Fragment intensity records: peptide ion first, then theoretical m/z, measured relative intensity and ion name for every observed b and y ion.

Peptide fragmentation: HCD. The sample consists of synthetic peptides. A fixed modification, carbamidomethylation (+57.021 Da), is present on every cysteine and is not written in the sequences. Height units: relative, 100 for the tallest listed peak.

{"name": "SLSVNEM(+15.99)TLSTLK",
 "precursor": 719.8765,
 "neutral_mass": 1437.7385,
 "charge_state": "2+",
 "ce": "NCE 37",
 "peaks": [[147.1128, 24, "y_1"], [201.1234, 100, "b_2"], [260.1969, 20, "y_2"], [288.1554, 45, "b_3"], [361.2445, 23, "y_3"], [387.2238, 1, "b_4"], [405.2255, 1, "y_7^2"], [448.2766, 56, "y_4"], [469.7468, 1, "y_8^2"], [501.2667, 1, "b_5"], [526.7682, 1, "y_9^2"], [561.3607, 19, "y_5"], [630.3093, 1, "b_6"], [662.4083, 22, "y_6"], [809.4437, 13, "y_7"], [878.3924, 1, "b_8"], [938.4863, 9, "y_8"], [1052.5293, 18, "y_9"], [1151.5977, 3, "y_10"], [1238.6296, 6, "y_11"]]}

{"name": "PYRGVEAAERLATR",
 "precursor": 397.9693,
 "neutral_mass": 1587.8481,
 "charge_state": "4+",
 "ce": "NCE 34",
 "peaks": [[175.1190, 11, "y_1"], [209.1159, 2, "b_3^2"], [230.6475, 1, "y_4^2"], [237.6266, 3, "b_4^2"], [261.1234, 2, "b_2"], [272.8277, 1, "y_7^3"], [276.1666, 3, "y_2"], [287.1608, 2, "b_5^2"], [296.5068, 1, "y_8^3"], [308.6981, 8, "y_5^2"], [347.2037, 7, "y_3"], [351.6821, 3, "b_6^2"], [373.2194, 4, "y_6^2"], [377.1965, 1, "b_10^3"], [387.2007, 1, "b_7^2"], [408.7379, 12, "y_7^2"], [414.8912, 1, "b_11^3"], [417.2245, 1, "b_3"], [438.5702, 1, "b_12^3"], [443.5846, 9, "y_12^3"], [444.2565, 28, "y_8^2"], [460.2878, 8, "y_4"], [472.2528, 1, "b_13^3"], [474.2459, 2, "b_4"], [497.9391, 100, "y_13^3"], [508.7778, 14, "y_9^2"], [558.3120, 1, "y_10^2"], [565.2911, 1, "b_10^2"], [573.3143, 3, "b_5"], [586.8228, 10, "y_11^2"], [616.3889, 1, "y_5"], [621.8331, 1, "b_11^2"], [657.3517, 1, "b_12^2"], [702.3569, 1, "b_6"], [773.3940, 1, "b_7"], [844.4312, 1, "b_8"]]}

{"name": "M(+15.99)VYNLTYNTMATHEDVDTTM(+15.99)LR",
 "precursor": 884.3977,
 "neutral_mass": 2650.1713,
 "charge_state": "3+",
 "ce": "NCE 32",
 "peaks": [[175.1190, 31, "y_1"], [247.1111, 100, "b_2"], [410.1744, 71, "b_3"], [435.2384, 7, "y_3"], [524.2173, 21, "b_4"], [616.7824, 16, "y_10^2"], [637.3338, 56, "y_5"], [667.3063, 11, "y_11^2"], [702.8248, 15, "y_12^2"], [738.3491, 8, "b_6"], [752.3607, 24, "y_6"], [768.3451, 13, "y_13^2"], [818.8689, 11, "y_14^2"], [851.4291, 16, "y_7"], [875.8904, 27, "y_15^2"], [957.4221, 34, "y_16^2"], [966.4561, 30, "y_8"], [1007.9297, 49, "b_17^2"], [1007.9459, 49, "y_17^2"], [1064.4879, 17, "y_18^2"], [1095.4987, 43, "y_9"], [1203.0410, 13, "y_20^2"], [1232.5576, 28, "y_10"], [1252.5752, 8, "y_21^2"], [1333.6052, 32, "y_11"], [1404.6423, 27, "y_12"], [1750.7734, 9, "y_15"], [1913.8368, 7, "y_16"]]}

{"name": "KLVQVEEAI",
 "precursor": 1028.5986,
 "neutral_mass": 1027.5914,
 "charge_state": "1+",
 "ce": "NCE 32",
 "peaks": [[132.1019, 5, "y_1"], [203.1390, 7, "y_2"], [242.1863, 18, "b_2"], [332.1816, 6, "y_3"], [341.2547, 48, "b_3"], [461.2242, 9, "y_4"], [469.3133, 42, "b_4"], [560.2926, 9, "y_5"], [568.3817, 100, "b_5"], [688.3512, 15, "y_6"], [697.4243, 70, "b_6"], [826.4669, 80, "b_7"], [897.5040, 90, "b_8"]]}

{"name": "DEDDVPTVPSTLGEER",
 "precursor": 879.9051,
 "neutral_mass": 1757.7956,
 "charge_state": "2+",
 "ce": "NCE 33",
 "peaks": [[175.1190, 5, "y_1"], [245.0768, 37, "b_2"], [304.1616, 7, "y_2"], [360.1038, 17, "b_3"], [433.2041, 1, "y_3"], [444.7247, 3, "y_8^2"], [475.1307, 53, "b_4"], [490.2256, 4, "y_4"], [494.2589, 2, "y_9^2"], [574.1991, 10, "b_5"], [593.3091, 5, "y_11^2"], [603.3097, 2, "y_5"], [642.8433, 1, "y_12^2"], [704.3574, 2, "y_6"], [772.2996, 5, "b_7"], [791.3893, 2, "y_7"], [888.4421, 85, "y_8"], [987.5106, 6, "y_9"], [1088.5582, 5, "y_10"], [1185.6110, 100, "y_11"], [1284.6794, 1, "y_12"], [1399.7063, 1, "y_13"], [1514.7333, 1, "y_14"]]}

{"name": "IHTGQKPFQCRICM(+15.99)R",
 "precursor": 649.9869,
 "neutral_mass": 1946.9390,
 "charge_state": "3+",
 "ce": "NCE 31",
 "peaks": [[175.1190, 4, "y_1"], [251.1503, 82, "b_2"], [352.1979, 12, "b_3"], [537.2780, 2, "b_5"], [595.2690, 2, "y_4"], [642.2939, 15, "y_9^2"], [665.3729, 3, "b_6"], [706.3414, 9, "y_10^2"], [770.3707, 6, "y_11^2"], [798.8814, 34, "y_12^2"], [849.4053, 100, "y_13^2"], [917.9348, 3, "y_14^2"]]}

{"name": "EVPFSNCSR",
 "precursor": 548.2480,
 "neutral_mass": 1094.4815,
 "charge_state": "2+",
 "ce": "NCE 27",
 "peaks": [[175.1190, 1, "y_1"], [229.1183, 6, "b_2"], [262.1510, 1, "y_2"], [385.6661, 1, "y_6^2"], [422.1816, 1, "y_3"], [434.1925, 100, "y_7^2"], [483.7267, 1, "y_8^2"], [536.2245, 2, "y_4"], [623.2566, 11, "y_5"], [770.3250, 6, "y_6"], [867.3777, 21, "y_7"]]}

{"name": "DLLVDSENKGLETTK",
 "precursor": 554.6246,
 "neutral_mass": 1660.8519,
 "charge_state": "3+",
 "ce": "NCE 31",
 "peaks": [[147.1128, 16, "y_1"], [229.1183, 48, "b_2"], [248.1605, 4, "y_2"], [342.2024, 12, "b_3"], [349.2082, 5, "y_3"], [445.7507, 5, "y_8^2"], [478.2508, 5, "y_4"], [536.2695, 6, "b_10^2"], [553.7880, 26, "y_10^2"], [611.3015, 63, "y_11^2"], [648.3563, 11, "y_6"], [660.8357, 100, "y_12^2"], [717.3777, 96, "y_13^2"], [890.4942, 5, "y_8"], [1221.5957, 7, "y_11"]]}